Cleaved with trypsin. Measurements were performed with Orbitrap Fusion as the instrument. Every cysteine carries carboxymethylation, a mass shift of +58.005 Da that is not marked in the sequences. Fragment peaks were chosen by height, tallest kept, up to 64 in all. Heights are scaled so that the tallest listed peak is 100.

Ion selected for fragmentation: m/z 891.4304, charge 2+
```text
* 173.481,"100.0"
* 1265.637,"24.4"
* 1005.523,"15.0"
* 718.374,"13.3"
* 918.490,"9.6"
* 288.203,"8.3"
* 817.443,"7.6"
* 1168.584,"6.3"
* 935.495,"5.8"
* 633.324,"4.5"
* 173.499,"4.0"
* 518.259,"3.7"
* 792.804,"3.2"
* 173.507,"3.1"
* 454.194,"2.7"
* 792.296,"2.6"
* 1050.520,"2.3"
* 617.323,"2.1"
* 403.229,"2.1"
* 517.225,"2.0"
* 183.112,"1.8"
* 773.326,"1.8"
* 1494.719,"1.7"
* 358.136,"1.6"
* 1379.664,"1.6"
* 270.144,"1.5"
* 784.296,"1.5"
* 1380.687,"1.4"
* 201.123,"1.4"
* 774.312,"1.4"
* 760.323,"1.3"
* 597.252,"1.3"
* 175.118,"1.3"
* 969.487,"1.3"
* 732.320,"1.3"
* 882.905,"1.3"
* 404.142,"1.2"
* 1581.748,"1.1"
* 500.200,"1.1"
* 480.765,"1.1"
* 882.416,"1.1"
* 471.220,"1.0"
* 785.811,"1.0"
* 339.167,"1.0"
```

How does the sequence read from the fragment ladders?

For the precursor at m/z 891.4304 in charge state 2+, the neutral mass is 1780.846 Da.

y series, C-terminal residue first, counted from water plus a proton (19.018):
y1 175.118: +156.100 = R
y2 288.203: +113.085 = L/I
y3 403.229: +115.026 = D
y4 518.259: +115.030 = D
y5 617.323: +99.064 = V
y6 718.374: +101.051 = T
y7 817.443: +99.069 = V
y8 918.490: +101.047 = T
y9 1005.523: +87.033 = S
y10 1168.584: +163.061 = Y
y11 1265.637: +97.053 = P
y12 1379.664: +114.027 = N
Difference between MH+ and the last y ion: 402.19 = a gap, left open

Beginning at a proton (1.007), read the b ions from the N-terminus:
b2 201.123: +200.116 = a gap, perhaps L/I + S, or T + V
b? 517.225: +316.102 = a gap, left open

From b 201.123, y 1379.664 and the neutral mass: 202.07 = a gap, perhaps A + M, or D + S

These steps get as far as {200.116}{202.07}NPYSTVTVDDLR, leaving the gaps open. L stands for leucine or isoleucine, which have the same mass.

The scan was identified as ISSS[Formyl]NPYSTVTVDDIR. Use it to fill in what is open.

200.116 Da is IS, whose residues add up to 200.116.
202.07 Da is SS[Formyl], whose residues add up to 202.059.
Peptide mass: 1780.848 Da (calculated).

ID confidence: highly likely
Ion assignments:
y1	175.118
b2-H2O	183.112
b2	201.123
b3-H2O	270.144
y2	288.203
y3	403.229
int(SSS[Formyl]N)	404.142
b5-NH3	500.200
b5	517.225
y4	518.259
b6-NH3	597.252
y5	617.323
y11++	633.324
y6	718.374
b7-NH3	760.323
y7	817.443
precursor-H2O++	882.416
y8	918.490
y9	1005.523
y10	1168.584
y11	1265.637
y12	1379.664
y13	1494.719
y14	1581.748